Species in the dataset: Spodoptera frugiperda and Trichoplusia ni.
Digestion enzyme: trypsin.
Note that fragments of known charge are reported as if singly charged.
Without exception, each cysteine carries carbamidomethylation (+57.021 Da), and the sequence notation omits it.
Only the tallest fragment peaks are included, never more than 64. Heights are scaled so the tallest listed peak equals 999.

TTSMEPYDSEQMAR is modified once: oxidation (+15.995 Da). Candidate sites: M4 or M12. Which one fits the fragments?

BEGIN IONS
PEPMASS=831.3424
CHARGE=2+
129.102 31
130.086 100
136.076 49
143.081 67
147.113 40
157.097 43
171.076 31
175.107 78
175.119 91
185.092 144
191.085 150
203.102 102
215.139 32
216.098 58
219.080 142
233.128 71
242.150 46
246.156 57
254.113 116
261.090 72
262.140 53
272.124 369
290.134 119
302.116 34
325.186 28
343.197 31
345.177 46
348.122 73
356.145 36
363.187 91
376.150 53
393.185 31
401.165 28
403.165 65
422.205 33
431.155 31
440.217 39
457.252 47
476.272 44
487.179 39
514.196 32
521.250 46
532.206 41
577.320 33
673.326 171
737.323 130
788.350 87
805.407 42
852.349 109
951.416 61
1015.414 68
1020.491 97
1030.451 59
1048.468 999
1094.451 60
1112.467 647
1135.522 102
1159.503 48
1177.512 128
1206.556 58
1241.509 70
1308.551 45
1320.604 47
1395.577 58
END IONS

Localized to M12: TTSMEPYDSEQM(+15.99)AR. y6 at 737.323, y7 at 852.349 and y9 at 1112.467 can be explained by M12 but not by M4.

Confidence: firm, 99%
What each peak is:
m/z 136.076: Imm-Y
m/z 175.107: a2
m/z 175.119: y1
m/z 185.092: b2-H2O
m/z 203.102: b2
m/z 246.156: y2
m/z 262.140: a3
m/z 272.124: b3-H2O
m/z 290.134: b3
m/z 348.122: internal SME
m/z 376.150: internal PYD
m/z 403.165: b4-H2O
m/z 457.252: y4-CH4SO
m/z 521.250: y4
m/z 532.206: b5-H2O
m/z 673.326: y6-CH4SO
m/z 737.323: y6
m/z 788.350: y7-CH4SO
m/z 852.349: y7
m/z 951.416: y8-CH4SO
m/z 1015.414: y8
m/z 1048.468: y9-CH4SO
m/z 1094.451: y9-H2O
m/z 1112.467: y9
m/z 1177.512: y10-CH4SO
m/z 1241.509: y10
m/z 1308.551: y11-CH4SO
m/z 1395.577: y12-CH4SO